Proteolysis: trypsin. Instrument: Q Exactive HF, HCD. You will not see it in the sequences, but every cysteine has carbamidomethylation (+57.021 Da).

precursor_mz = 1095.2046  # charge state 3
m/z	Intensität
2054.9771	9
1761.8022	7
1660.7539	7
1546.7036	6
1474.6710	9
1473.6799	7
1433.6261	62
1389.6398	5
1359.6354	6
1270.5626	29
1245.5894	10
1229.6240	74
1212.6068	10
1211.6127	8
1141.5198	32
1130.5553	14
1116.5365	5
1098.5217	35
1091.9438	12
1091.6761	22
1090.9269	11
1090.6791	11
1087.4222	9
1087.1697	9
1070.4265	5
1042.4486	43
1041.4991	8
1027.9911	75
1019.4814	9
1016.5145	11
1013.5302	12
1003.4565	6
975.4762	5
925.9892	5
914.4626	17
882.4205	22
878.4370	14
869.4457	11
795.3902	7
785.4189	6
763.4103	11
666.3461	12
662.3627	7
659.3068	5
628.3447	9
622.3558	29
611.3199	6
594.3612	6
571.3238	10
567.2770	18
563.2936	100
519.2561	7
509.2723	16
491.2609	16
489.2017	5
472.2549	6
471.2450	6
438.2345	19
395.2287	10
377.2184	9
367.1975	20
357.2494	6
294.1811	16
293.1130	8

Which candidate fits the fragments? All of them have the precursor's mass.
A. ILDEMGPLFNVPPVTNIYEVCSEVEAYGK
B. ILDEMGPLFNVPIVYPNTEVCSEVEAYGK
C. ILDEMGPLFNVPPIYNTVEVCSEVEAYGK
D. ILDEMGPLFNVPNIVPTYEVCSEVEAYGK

A, peptide ILDEMGPLFNVPPVTNIYEVCSEVEAYGK. Compare the matched b and y ions: 21 for A, 17 for B, 17 for C and 18 for D.

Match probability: 99%
Fragment matches:
y3 +YGK: 367.1975
y4 +A: 438.2345
y5 +E: 567.2770
y6 +V: 666.3461
y7 +E: 795.3902
y8 +S: 882.4205
y9 +C: 1042.4486
y10 +V: 1141.5198
y11 +E: 1270.5626
y12 +Y: 1433.6261
y13 +I: 1546.7036
y14 +N: 1660.7539
y15 +T: 1761.8022
y18 +PPV: 2054.9771
y18^2+: 1027.9911
b4: 471.2450
b6 +MG: 659.3068
b8 +PL: 869.4457
b9 +F: 1016.5145
b10 +N: 1130.5553
b11 +V: 1229.6240
y18-NH3^2+: 1019.4814
b11-H2O: 1211.6127
b11-NH3: 1212.6068
int. YE: 293.1130
int. VPP: 294.1811
int. PPVT: 395.2287
int. PLFN: 472.2549
int. LDEM: 489.2017
int. PPVTN: 509.2723
int. PLFNV: 571.3238
int. PPVTNI: 622.3558
Likely co-fragmented peptide: GYQGLIDDLLNSDEYLNNFGYDTVPYQR, 3+, precursor 1094.85. Ions: b5 519.2561, y4 563.2936, y5 662.3627, y6 763.4103, y7 878.4370, b9 975.4762, y8 1041.4991, y9 1098.5217, y10 1245.5894, y11 1359.6354, y12 1473.6799